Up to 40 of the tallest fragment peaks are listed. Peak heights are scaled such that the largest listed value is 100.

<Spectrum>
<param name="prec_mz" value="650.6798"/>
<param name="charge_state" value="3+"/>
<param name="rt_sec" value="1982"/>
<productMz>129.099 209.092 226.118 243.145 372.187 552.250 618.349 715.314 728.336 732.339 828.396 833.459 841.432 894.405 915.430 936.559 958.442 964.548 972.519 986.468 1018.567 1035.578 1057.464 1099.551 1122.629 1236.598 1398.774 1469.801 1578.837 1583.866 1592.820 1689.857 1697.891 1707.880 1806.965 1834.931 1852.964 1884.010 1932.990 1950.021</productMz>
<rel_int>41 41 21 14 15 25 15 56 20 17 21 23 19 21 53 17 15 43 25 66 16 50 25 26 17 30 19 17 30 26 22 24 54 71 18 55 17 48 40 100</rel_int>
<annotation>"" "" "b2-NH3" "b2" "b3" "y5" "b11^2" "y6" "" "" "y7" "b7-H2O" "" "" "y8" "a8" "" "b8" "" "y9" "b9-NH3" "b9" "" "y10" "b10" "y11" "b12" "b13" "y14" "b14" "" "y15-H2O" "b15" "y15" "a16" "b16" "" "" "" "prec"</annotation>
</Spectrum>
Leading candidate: NKETLKHLASLYANNHP
Probability correct: 99%
Mods: none; Formula: C86H136N26O26; Monoisotopic mass: 1949.0119 Da; Error: +2.9 ppm; Explained intensity: 72%; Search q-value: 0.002; Protein's organism: Homo sapiens; Order not shown by the fragments: N1-K2, T4-K6

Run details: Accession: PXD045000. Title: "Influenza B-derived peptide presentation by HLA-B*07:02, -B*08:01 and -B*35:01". The sample under study is from Homo sapiens. Sample conditions: strain: C1R.B*07:02; material: B-lymphoblastoid cells; genotype: transfected with HLA-B*07:02; treatment: uninfected; extract: HLA class I peptides immunopurified with W6/32 antibody; fraction: pool 8. Protease digestion: not performed. Run on Q Exactive.